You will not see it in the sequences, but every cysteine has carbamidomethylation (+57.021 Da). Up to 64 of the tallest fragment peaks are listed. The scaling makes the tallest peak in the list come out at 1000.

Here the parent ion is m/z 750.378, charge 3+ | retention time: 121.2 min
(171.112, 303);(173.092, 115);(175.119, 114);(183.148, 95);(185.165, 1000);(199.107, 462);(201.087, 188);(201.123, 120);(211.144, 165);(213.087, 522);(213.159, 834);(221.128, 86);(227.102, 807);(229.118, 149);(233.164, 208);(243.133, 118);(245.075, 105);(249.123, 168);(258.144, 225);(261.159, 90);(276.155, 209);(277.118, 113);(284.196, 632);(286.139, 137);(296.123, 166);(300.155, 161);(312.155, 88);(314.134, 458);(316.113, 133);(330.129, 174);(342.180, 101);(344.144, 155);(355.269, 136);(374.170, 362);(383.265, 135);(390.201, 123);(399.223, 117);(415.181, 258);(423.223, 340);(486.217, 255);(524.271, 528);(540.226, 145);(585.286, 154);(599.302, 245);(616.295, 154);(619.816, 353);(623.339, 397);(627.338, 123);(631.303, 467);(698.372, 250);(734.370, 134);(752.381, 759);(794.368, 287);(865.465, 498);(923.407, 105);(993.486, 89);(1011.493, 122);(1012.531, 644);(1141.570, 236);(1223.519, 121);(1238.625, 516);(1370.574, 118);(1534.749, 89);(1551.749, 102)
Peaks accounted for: y2 +EK (276.155) | y3 +F (423.223) | y4 +T (524.271) | y5 +V (623.339) | y6 +E (752.381) | y7 +I (865.465) | y8 +F (1012.531) | y9 +E (1141.570) | y10 +P (1238.625) | y10++ (619.816) | y13 +PDT (1551.749) | b2 +IV (213.159) | b3 +A (284.196) | b4 +V (383.265) | b6 +ED (627.338) | b7 +A (698.372) | b10 +PDT (1011.493) | y2-H2O (258.144) | y6-H2O (734.370) | b10-H2O (993.486) | a2 (185.165) | a4 (355.269) | internal VA (171.112) | internal TP (199.107) | internal VT (201.123) | internal PD (213.087) | internal TF-CO (221.128) | internal PE (227.102) | internal VE (229.118) | internal FI-CO (233.164) | internal IE (243.133) | internal ED (245.075) | internal TF (249.123) | internal FI (261.159) | internal EF (277.118) | internal PDT-H2O (296.123) | internal AVE (300.155) | internal PDT (314.134) | internal EDA (316.113) | internal VED (344.144) | internal PEF (374.170) | internal EFI (390.201) | internal VAVE (399.223) | internal AVED (415.181) | internal PDTPE (540.226) | internal PEFIE (616.295)
Proposed peptides:
1) IVAVEDAPDTPEFIEVTFEK (confidence 0.99)
Modified residues: none
Elemental formula: C103H157N21O35
Calculated mass: 2248.1151 Da
Matched intensity: 82%
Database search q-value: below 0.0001
From protein: Argininosuccinate synthase (argG, Q5LWG3)
Protein's organism: Ruegeria pomeroyi
Neutral mass: 2248.112 Da
Residues the ladder does not order: I1-V2, E5-D6, P8-T10, E19-K20

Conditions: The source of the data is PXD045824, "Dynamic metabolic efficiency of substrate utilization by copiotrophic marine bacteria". The study's record names Alteromonas macleodii and Ruegeria pomeroyi DSS-3. Sample details: strain: DSS-3; material: cells; medium: acetate. The digesting enzyme was trypsin. MS/MS acquired on Orbitrap Fusion.